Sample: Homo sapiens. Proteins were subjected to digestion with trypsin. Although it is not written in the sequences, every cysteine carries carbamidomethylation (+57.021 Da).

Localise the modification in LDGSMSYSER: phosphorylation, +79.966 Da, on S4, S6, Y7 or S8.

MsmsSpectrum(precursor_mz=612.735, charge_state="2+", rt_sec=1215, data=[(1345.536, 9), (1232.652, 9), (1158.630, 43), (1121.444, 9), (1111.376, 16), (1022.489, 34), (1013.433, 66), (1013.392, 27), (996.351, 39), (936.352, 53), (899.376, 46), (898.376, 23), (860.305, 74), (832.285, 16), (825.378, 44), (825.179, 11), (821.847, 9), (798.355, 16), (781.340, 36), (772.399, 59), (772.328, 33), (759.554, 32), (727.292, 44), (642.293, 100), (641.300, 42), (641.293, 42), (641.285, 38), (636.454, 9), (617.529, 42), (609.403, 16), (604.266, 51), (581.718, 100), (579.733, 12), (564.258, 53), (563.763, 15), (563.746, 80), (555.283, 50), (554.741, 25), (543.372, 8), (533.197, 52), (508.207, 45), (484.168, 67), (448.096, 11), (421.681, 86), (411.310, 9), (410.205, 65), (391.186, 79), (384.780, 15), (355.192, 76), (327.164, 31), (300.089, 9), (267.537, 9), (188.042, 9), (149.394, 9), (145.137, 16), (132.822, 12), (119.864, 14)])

Result: site S4, LDGS[+79.9663]MSYSER. Looking at y(5) at 641.285 and y(6) at 772.328, the match is with S4, not with S6. S4 accounts for y(5) at 641.285 and y(6) at 772.328, which Y7 cannot do. Fits S4, not S8: y(3) at 391.186, y(5) at 641.285 and y(6) at 772.328.

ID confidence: 99%
What each peak is: 391.186 is y(3), 641.285 is y(5), 772.328 is y(6), 996.351 is y(8), 1111.376 is y(9), 898.376 is y(8)-H3PO4, 1013.392 is y(9)-H3PO4, 563.746 is parent-H3PO4(2+)